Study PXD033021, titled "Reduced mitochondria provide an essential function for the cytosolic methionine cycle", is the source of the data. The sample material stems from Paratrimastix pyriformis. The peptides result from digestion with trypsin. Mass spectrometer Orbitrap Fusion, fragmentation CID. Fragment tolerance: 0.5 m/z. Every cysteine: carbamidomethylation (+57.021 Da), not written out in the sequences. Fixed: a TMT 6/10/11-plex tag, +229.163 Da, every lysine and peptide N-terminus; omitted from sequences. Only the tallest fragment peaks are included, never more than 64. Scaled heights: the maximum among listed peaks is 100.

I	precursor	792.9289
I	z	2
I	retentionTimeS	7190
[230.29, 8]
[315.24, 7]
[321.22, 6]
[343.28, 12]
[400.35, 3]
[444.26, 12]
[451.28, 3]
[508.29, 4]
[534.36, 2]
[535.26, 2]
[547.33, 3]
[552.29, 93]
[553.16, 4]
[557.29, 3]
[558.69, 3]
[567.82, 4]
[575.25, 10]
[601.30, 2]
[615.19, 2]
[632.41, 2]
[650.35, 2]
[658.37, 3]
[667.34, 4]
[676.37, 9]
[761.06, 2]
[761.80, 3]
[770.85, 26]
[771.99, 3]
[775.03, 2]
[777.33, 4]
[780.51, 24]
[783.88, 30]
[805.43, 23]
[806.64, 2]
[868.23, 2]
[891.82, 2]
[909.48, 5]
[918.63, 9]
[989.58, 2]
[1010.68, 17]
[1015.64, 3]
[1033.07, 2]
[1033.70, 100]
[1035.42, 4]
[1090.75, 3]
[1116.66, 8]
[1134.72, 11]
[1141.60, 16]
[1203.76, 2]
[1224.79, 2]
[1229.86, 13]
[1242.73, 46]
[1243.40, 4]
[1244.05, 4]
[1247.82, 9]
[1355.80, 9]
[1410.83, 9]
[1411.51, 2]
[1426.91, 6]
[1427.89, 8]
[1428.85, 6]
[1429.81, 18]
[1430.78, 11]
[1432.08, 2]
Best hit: LTMTELDTIYR (prob. 99%)
Modifications: only the fixed ones
Molecular formula: C67[13C]4H118N15[15N]O22S
Mass error: +0.0 ppm
Share of listed intensity explained: 75%
Taxon: Paratrimastix pyriformis
Measured neutral mass: 1583.843 Da
Marked peaks: b7 at 1033.70, y4 at 552.29, y10 at 1242.73, precursor-H2O++ at 783.88, y6 at 780.51, b5 at 805.43, y8 at 1010.68, y9 at 1141.60, b9-H2O at 1229.86, b1 at 343.28, b2 at 444.26, b8 at 1134.72, b3 at 575.25, b9 at 1247.82, b6 at 918.63, b10 at 1410.83, b4 at 676.37, b8-H2O at 1116.66, a1 at 315.24, y2-NH3 at 321.22, y7 at 909.48, y4 isotope at 553.16, y5 at 667.34, b4-H2O at 658.37, a3 at 547.33, y3 at 451.28, b7-H2O at 1015.64, b3-H2O at 557.29, y4-H2O at 534.36, y5-NH3 at 650.35